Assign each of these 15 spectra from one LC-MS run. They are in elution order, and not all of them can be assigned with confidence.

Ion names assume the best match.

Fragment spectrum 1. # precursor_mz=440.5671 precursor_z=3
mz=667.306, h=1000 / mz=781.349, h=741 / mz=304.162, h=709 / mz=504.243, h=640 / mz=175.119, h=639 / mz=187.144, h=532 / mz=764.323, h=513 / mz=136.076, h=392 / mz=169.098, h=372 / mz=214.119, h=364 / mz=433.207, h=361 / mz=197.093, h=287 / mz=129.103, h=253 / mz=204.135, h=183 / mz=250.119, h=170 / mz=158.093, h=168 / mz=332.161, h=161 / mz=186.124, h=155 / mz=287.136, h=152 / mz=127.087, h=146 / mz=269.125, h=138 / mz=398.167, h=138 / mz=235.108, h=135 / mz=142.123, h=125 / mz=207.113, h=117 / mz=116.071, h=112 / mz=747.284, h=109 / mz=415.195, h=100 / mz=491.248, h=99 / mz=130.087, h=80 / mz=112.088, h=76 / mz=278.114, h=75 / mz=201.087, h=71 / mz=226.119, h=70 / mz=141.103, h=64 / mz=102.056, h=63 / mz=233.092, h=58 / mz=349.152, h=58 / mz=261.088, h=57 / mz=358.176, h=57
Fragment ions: y2 +GK = 204.135; y5 +TAD = 491.248; y1-H2O = 129.103; y1-NH3 = 130.087; y2-H2O = 186.124; a2 = 187.144
Interpretation: ITISGNDKTADGK
ID confidence: uncertain
Looks chimeric with: VNYAEER, 2+, precursor 440.71. Ions: y1 = 175.119; b2 = 214.119; y2 = 304.162; y3 = 433.207; y4 = 504.243; y5 = 667.306; y6 = 781.349

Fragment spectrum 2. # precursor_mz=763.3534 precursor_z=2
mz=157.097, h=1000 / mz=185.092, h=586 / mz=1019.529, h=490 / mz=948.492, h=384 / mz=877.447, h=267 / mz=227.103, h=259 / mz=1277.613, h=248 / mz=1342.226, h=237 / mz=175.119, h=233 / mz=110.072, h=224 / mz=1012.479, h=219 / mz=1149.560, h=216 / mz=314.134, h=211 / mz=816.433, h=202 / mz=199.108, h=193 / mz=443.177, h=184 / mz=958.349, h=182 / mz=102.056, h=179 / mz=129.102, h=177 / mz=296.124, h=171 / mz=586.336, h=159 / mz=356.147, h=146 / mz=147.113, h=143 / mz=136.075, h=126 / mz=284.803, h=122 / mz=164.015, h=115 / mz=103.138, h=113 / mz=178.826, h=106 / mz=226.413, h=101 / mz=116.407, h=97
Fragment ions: y1 +R = 175.119; y8 = 1012.479; b2 +SP = 185.092; b3 +E = 314.134; b4 +E = 443.177; y7-CH4SO = 877.447; y8-CH4SO = 948.492; y9-CH4SO = 1019.529; y11-CH4SO = 1277.613; b3-H2O = 296.124; a2 = 157.097; int PEE = 356.147; Imm-E = 102.056; Imm-Y = 136.075
Interpretation: SPEEAAQYM[Oxidation]QTVR
ID confidence: probable
Bond coverage: 5 of 12
Residues the ladder does not order: S1-P2, A6-V12

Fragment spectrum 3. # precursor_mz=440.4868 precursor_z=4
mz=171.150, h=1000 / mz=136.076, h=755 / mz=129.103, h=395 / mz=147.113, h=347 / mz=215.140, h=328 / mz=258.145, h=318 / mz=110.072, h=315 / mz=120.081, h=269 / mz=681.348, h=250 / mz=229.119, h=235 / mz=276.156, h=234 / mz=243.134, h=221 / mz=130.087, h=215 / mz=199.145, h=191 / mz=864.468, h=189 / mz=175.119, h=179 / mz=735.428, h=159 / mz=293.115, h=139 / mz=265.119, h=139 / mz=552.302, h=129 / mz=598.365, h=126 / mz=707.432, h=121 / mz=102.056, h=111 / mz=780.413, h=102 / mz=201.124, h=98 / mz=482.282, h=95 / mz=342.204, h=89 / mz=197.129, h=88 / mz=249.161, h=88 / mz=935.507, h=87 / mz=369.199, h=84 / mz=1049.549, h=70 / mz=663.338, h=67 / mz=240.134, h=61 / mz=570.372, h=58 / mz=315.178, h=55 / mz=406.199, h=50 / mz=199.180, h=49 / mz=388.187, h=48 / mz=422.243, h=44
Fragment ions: y1 +R = 175.119; y3 +GH = 369.199; y4 +L = 482.282; b5 = 598.365; b6 +H = 735.428; b7 +E = 864.468; b8 +A = 935.507; b9 +N = 1049.549; a5 = 570.372; a6 = 707.432; Imm-E = 102.056; Imm-H = 110.072
Interpretation: RVTQLHEANPMLGHR
ID confidence: secure
Bond coverage: 8 of 14
Residues the ladder does not order: R1-L5, P10-M11, G13-H14

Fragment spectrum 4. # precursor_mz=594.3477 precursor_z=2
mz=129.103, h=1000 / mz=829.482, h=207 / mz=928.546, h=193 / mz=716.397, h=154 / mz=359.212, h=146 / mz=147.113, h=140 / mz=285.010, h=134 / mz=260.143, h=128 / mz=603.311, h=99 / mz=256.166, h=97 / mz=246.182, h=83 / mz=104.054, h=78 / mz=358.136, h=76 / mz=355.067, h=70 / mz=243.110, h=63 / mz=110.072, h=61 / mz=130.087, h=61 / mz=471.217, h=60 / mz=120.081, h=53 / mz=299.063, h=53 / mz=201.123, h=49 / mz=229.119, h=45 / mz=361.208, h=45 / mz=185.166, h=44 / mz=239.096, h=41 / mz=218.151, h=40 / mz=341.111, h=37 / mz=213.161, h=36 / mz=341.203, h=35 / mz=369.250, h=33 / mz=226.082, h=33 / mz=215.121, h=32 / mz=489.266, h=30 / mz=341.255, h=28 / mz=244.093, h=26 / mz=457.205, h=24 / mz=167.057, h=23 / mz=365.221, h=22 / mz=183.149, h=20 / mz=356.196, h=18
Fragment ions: y1 +K = 147.113; y2 +V = 246.182; y3 +D = 361.208; y4 +Q = 489.266; y5 +N = 603.311; y6 +L = 716.397; y7 +I = 829.482; y8 +V = 928.546; b2 +MK = 260.143; b3 +V = 359.212; y1-H2O = 129.103; y1-NH3 = 130.087; b3-H2O = 341.203; int KVI = 341.255; int LNQ = 356.196; int NQD = 358.136; int NQDV = 457.205; Imm-M = 104.054
Interpretation: MKVILNQDVK
ID confidence: secure
Bond coverage: 8 of 9
Residues the ladder does not order: M1-K2

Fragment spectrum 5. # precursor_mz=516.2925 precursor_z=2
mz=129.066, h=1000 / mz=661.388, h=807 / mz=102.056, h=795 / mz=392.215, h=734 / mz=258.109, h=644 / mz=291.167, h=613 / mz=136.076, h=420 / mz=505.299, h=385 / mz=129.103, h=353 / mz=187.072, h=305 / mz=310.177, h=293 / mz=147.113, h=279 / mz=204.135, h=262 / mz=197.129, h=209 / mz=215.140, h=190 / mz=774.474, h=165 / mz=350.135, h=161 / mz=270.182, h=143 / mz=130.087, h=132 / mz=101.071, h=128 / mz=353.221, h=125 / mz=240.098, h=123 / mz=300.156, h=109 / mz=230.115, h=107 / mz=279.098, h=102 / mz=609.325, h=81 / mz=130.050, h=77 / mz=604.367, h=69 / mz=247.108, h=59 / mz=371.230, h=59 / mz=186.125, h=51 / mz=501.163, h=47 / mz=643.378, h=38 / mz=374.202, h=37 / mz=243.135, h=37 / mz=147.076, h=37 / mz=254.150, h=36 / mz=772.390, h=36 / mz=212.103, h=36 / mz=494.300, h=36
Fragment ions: y1 +K = 147.113; y2 +G = 204.135; y3 +S = 291.167; y4 +T = 392.215; y5 +I = 505.299; y6 +V = 604.367; y7 +G = 661.388; y8 +I = 774.474; b2 +AG = 129.066; b3 +E = 258.109; y1-H2O = 129.103; y1-NH3 = 130.087; y2-H2O = 186.125; y4-H2O = 374.202; y7-H2O = 643.378; b3-H2O = 240.098; a2 = 101.071; a3 = 230.115; int GE = 187.072; int IT-H2O = 197.129; int IT = 215.140; int EI = 243.135; int IGV = 270.182; int GEI = 300.156; int GVIT = 371.230; Imm-E = 102.056
Interpretation: AGEIGVITSGK
ID confidence: secure
Bond coverage: 9 of 10
Residues the ladder does not order: A1-G2

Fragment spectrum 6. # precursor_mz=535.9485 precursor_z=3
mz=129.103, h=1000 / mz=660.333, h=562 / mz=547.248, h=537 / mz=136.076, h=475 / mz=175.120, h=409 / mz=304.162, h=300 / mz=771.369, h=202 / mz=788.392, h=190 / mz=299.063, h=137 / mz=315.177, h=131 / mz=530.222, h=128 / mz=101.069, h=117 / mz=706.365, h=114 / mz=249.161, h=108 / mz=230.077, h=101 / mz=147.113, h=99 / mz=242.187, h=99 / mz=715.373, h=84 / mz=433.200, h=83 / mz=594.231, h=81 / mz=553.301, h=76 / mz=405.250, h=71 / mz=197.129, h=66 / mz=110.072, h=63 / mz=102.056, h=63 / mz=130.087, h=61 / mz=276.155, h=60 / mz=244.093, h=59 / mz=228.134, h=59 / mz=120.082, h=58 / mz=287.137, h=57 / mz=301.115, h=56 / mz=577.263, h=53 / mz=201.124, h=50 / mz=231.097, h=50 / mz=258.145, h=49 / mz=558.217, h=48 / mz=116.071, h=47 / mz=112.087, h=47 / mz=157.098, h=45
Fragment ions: y1 +R = 175.120; y2 +E = 304.162; y4 +NE = 547.248; y5 +L = 660.333; y6 +Q = 788.392; b2 +LK = 242.187; b3 +Y = 405.250; y2-NH3 = 287.137; y4-NH3 = 530.222; y6-NH3 = 771.369; int LN = 228.134; int DN = 230.077; int NE = 244.093; int DNA = 301.115; Imm-E = 102.056; Imm-R-NH3 = 112.087; Imm-Y = 136.076
Interpretation: LKYLDNAQLNEER
ID confidence: secure
Bond coverage: 7 of 12
Residues the ladder does not order: L1-K2, L4-A7, N10-E11

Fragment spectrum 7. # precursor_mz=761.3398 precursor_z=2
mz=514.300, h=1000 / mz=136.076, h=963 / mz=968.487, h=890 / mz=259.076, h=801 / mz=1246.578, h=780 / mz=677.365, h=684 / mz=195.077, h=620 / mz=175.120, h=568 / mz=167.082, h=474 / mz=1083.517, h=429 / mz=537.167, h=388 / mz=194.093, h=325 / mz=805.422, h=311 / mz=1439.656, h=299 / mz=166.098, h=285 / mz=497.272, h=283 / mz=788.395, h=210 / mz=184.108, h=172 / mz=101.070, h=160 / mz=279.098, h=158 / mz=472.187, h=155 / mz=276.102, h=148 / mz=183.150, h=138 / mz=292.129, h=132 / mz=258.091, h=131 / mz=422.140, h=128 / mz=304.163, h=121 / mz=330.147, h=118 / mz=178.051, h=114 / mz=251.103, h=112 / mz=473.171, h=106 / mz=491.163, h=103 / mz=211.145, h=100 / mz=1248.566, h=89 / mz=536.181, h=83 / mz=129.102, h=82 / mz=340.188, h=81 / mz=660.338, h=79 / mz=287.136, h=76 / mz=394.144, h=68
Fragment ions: y1 +R = 175.120; y2 +E = 304.163; y4 +PI = 514.300; y5 +Y = 677.365; y6 +Q = 805.422; y7 +Y = 968.487; y8 +D = 1083.517; y9 +Y = 1246.578; b2 +QM[Oxidation] = 276.102; y2-NH3 = 287.136; y4-NH3 = 497.272; y5-NH3 = 660.338; y6-NH3 = 788.395; b2-H2O = 258.091; b2-NH3 = 259.076; b3-NH3 = 422.140; b4-H2O = 536.181; b4-NH3 = 537.167; a1 = 101.070; int PI-CO = 183.150; int PI = 211.145; int YD-CO = 251.103; int YD = 279.098; int YQ = 292.129; int PIE = 340.188; Imm-Y = 136.076
Interpretation: QM[Oxidation]YDYQYPIER
ID confidence: secure
Bond coverage: 8 of 10
Residues the ladder does not order: Q1-M2, P8-I9

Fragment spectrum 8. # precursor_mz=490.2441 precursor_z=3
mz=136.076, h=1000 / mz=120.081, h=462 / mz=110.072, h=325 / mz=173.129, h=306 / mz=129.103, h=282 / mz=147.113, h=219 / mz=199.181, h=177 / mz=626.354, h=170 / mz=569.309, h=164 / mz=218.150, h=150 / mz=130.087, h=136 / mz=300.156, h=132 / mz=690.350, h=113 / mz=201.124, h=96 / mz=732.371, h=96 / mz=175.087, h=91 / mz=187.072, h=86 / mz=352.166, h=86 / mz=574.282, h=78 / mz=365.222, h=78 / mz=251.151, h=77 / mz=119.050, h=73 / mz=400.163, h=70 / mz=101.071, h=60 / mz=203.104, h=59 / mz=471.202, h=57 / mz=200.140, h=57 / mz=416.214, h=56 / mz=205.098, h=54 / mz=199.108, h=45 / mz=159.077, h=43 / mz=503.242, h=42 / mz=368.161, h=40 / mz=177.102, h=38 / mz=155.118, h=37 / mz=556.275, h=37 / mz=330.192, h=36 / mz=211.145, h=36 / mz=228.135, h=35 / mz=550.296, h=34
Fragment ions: y1 +K = 147.113; y2 +A = 218.150; y3 +F = 365.222; y5 +GF = 569.309; y6 +Y = 732.371; b5 = 503.242; b6 +A = 574.282; y1-H2O = 129.103; y1-NH3 = 130.087; y2-H2O = 200.140; y2-NH3 = 201.124; b2-NH3 = 199.108; b6-H2O = 556.275; int SA = 159.077; int GF-CO = 177.102; int GF = 205.098; int GFF = 352.166; int YGF = 368.161; Imm-F = 120.081; Imm-Y = 136.076
Interpretation: KSASEAYYGFFAK
ID confidence: secure
Bond coverage: 7 of 12
Residues the ladder does not order: K1-E5, G9-F10

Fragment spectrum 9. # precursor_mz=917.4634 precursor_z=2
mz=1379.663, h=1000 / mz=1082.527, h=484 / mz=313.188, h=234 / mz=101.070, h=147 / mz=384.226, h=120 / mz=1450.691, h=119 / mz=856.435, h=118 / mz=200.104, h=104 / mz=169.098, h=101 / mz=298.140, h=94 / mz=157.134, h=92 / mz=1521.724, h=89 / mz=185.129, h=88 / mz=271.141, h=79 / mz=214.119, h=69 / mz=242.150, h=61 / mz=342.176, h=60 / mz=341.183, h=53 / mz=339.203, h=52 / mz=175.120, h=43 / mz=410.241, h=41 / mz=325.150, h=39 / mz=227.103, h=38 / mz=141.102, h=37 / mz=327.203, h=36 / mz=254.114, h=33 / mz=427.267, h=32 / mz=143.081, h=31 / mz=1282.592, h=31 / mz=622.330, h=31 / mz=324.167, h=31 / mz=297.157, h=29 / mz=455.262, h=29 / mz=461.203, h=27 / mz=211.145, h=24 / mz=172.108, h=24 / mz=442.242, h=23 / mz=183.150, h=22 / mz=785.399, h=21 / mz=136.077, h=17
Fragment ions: y1 +R = 175.120; y5 = 622.330; y6 +Y = 785.399; y7 +A = 856.435; y9 +PE = 1082.527; y12 +PAE = 1379.663; y13 +A = 1450.691; y14 +A = 1521.724; b2 +AL = 185.129; b3 +Q = 313.188; b4 +A = 384.226; b5 +A = 455.262; y4-NH3 = 442.242; a2 = 157.134; a5 = 427.267; int AP-CO = 141.102; int AA = 143.081; int AP = 169.098; int QA-CO = 172.108; int QA = 200.104; int EP = 227.103; int LQ = 242.150; int QAA = 271.141; int PAE = 298.140; int PEAY = 461.203; Imm-Q = 101.070; Imm-Y = 136.077
Interpretation: ALQAAPAEPEAYYNLGR
ID confidence: secure
Bond coverage: 9 of 16
Residues the ladder does not order: A1-L2, P6-E8, P9-E10, Y13-G16

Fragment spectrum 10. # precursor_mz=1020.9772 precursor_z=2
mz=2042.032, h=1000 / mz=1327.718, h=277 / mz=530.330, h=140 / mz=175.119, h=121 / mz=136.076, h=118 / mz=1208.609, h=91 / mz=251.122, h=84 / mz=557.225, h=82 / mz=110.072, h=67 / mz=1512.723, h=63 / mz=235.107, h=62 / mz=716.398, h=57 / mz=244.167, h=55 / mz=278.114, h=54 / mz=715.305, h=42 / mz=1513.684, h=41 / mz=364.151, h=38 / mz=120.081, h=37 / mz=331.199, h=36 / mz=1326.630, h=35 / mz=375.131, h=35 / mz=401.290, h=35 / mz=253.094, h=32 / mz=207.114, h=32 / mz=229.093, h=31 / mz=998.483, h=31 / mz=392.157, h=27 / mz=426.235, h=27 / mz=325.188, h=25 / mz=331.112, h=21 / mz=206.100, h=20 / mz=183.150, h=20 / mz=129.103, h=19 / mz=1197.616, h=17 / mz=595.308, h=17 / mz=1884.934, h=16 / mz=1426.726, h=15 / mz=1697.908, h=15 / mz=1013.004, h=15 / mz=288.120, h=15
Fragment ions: y2 +PK = 244.167; y3 +S = 331.199; y5 +YT = 595.308; y9 = 998.483; y11 +PI = 1208.609; y1-H2O = 129.103; a2 = 251.122; Imm-F = 120.081; Imm-Y = 136.076
Interpretation: MFYNNYPINTSTYTSPK
ID confidence: probable
Bond coverage: 5 of 16
Residues the ladder does not order: M1-Y6, P7-I8, N9-T12, Y13-T14, P16-K17
Looks chimeric with: AYEVHDLGIGRDADELLR, 2+, precursor 1021.52. Ions: y1 = 175.119; b2 = 235.107; b3 = 364.151; y3 = 401.290; y4 = 530.330; b6 = 715.305; y6 = 716.398

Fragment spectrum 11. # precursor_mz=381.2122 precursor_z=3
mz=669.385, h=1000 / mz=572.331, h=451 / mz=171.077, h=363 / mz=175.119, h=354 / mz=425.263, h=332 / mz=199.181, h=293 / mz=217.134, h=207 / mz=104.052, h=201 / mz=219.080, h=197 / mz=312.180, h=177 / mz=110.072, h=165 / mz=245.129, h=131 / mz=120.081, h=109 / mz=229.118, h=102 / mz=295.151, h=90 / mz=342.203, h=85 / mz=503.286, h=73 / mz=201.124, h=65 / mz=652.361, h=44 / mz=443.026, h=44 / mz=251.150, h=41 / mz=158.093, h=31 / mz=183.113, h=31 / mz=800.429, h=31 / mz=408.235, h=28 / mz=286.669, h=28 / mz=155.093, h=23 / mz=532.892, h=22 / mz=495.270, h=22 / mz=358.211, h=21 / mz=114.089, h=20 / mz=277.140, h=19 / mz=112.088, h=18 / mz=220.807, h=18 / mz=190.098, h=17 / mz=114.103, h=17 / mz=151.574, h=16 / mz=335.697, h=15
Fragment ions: y1 +R = 175.119; y2 +H = 312.180; y3 +L = 425.263; y4 +F = 572.331; y4^2 = 286.669; y5 +P = 669.385; y6 +M = 800.429; b3 +LLD = 342.203; y1-NH3 = 158.093; y2-NH3 = 295.151; y3-NH3 = 408.235; y5-NH3 = 652.361; a2 = 199.181; int LD-CO = 201.124; int PF-CO = 217.134; int LD = 229.118; int PF = 245.129; int LH = 251.150; int PFL = 358.211; int PFLH = 495.270; Imm-M = 104.052; Imm-H = 110.072; Imm-R-NH3 = 112.088; Imm-F = 120.081
Interpretation: LLDMPFLHR
ID confidence: secure
Bond coverage: 6 of 8
Residues the ladder does not order: L1-D3

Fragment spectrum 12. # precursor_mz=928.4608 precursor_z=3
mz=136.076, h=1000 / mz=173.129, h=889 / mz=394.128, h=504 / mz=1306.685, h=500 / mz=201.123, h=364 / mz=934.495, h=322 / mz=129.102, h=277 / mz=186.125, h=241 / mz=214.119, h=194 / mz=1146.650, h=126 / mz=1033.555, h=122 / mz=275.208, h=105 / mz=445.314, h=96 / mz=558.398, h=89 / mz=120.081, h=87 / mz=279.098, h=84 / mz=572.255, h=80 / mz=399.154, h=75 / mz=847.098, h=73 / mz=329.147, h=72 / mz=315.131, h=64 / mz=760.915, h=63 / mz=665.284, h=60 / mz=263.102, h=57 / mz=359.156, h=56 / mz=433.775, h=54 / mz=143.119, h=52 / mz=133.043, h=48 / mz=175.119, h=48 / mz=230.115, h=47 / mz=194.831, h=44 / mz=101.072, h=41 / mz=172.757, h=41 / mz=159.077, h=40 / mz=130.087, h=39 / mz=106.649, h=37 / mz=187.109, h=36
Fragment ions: y2 +KK = 275.208; y4 +GI = 445.314; y5 +L = 558.398; y8 +C[Carbamidomethyl]SE = 934.495; y10 +LV = 1146.650; y11 +C[Carbamidomethyl] = 1306.685; b2 +SL = 201.123; y1-H2O = 129.102; y1-NH3 = 130.087; a2 = 173.129; int TG = 159.077; int VN-CO = 186.125; int VN = 214.119; int TGA = 230.115; int YD = 279.098; int AEN = 315.131; int DVN = 329.147; int TGAE = 359.156; int YDD = 394.128; Imm-C(cam) = 133.043; Imm-Y = 136.076
Interpretation: SLYDDVNVTGAENVC[Carbamidomethyl]LVC[Carbamidomethyl]SELGIKK
ID confidence: probable
Bond coverage: 7 of 24
Residues the ladder does not order: S1-L2, Y3-V14, L16-V17, C18-E20, G22-I23

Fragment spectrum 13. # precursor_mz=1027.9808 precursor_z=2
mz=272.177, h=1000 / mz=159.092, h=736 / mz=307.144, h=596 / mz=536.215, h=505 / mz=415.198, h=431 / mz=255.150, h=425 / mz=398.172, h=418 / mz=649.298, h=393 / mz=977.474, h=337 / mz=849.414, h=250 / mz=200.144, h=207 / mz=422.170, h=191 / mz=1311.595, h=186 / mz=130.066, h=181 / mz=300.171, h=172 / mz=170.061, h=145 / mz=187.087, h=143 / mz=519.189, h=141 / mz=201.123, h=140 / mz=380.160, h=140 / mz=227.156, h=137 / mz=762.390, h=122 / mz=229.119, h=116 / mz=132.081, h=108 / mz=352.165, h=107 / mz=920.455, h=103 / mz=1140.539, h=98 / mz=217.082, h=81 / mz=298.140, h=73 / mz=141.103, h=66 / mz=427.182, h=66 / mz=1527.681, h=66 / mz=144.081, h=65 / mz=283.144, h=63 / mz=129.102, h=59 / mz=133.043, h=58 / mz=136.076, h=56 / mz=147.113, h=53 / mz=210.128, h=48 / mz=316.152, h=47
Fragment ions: y1 +K = 147.113; y2 +C[Carbamidomethyl] = 307.144; y3 +D = 422.170; y4 +N = 536.215; y5 +L = 649.298; y6 +L = 762.390; y7 +S = 849.414; y8 +A = 920.455; y9 +G = 977.474; y10 +Y = 1140.539; y12 +GN = 1311.595; y14 +SE = 1527.681; b2 +WI = 300.171; b3 +D = 415.198; y1-H2O = 129.102; y4-NH3 = 519.189; a2 = 272.177; int LS = 201.123; int SE = 217.082; int ID = 229.119; int DLS-H2O = 298.140; int DLS = 316.152; Imm-C(cam) = 133.043; Imm-Y = 136.076; Imm-W = 159.092
Interpretation: WIDLSEGNYGASLLNDC[Carbamidomethyl]K
ID confidence: secure
Bond coverage: 14 of 17
Residues the ladder does not order: W1-I2, S5-E6, G7-N8

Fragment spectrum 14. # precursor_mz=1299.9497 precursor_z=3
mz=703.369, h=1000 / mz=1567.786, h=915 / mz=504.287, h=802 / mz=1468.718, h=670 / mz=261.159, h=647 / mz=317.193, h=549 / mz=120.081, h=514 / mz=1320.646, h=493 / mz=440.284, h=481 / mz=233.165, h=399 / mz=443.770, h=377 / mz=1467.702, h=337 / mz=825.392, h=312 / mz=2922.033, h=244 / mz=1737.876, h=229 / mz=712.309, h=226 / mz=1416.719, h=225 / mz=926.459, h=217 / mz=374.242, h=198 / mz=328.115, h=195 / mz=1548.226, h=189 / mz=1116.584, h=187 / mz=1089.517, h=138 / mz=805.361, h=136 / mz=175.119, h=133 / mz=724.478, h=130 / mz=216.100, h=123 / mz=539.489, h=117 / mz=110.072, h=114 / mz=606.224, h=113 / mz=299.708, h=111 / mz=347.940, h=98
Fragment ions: y4 = 504.287; y7 +ADD = 805.361; y13 = 1416.719; b7 = 712.309; b8 +I = 825.392; b10 +TY = 1089.517; y4-CH4SO = 440.284; int PDD = 328.115; int PDDFM = 606.224; Imm-H = 110.072; Imm-F = 120.081
Interpretation: DGGMITHITYPDDFMSQQETTISQIVALADDPLM[Oxidation]K
ID confidence: uncertain

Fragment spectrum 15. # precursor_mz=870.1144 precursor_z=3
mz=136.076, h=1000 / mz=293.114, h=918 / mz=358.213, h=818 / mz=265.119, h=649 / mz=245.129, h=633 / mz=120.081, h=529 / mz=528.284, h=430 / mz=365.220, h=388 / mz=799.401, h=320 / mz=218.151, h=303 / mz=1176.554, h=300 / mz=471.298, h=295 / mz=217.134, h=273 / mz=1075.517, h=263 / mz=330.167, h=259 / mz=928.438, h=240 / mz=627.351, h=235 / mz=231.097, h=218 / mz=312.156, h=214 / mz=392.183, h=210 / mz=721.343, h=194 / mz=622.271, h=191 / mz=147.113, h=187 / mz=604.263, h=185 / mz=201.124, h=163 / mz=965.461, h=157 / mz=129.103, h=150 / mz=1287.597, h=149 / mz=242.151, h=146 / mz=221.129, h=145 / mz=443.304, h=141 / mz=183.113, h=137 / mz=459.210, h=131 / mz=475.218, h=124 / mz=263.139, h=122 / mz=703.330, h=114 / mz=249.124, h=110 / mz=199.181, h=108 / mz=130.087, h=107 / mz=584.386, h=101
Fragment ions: y1 +K = 147.113; y2 +A = 218.151; y3 +F = 365.220; y3^2 = 183.113; y4 +Y = 528.284; y5 +V = 627.351; y7 +GD = 799.401; y8 +E = 928.438; y9 +F = 1075.517; y10 +T = 1176.554; b2 +YE = 293.114; b3 +V = 392.183; b5 +TE = 622.271; b6 +V = 721.343; b8 +PF = 965.461; y1-H2O = 129.103; y1-NH3 = 130.087; y2-NH3 = 201.124; y11-NH3 = 1287.597; b4-H2O = 475.218; b5-H2O = 604.263; b6-H2O = 703.330; a2 = 265.119; int PF-CO = 217.134; int TF-CO = 221.129; int TE = 231.097; int LQ = 242.151; int PF = 245.129; int TF = 249.124; int VY = 263.139; int EVT-H2O = 312.156; int EVT = 330.167; int PFL = 358.213; int EVTE = 459.210; int PFLI = 471.298; int PFLIL = 584.386; Imm-F = 120.081; Imm-Y = 136.076
Interpretation: YEVTEVPFLILQTFEGDVYFAK
ID confidence: secure
Bond coverage: 14 of 21
Residues the ladder does not order: Y1-E2, T4-E5, P7-F8, L9-Q12, G16-D17

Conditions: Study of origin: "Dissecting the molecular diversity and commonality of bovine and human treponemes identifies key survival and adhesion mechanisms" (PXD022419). Sample conditions: material: cell pellet. Digestion enzyme: trypsin. Tandem mass spectra were obtained on Q Exactive.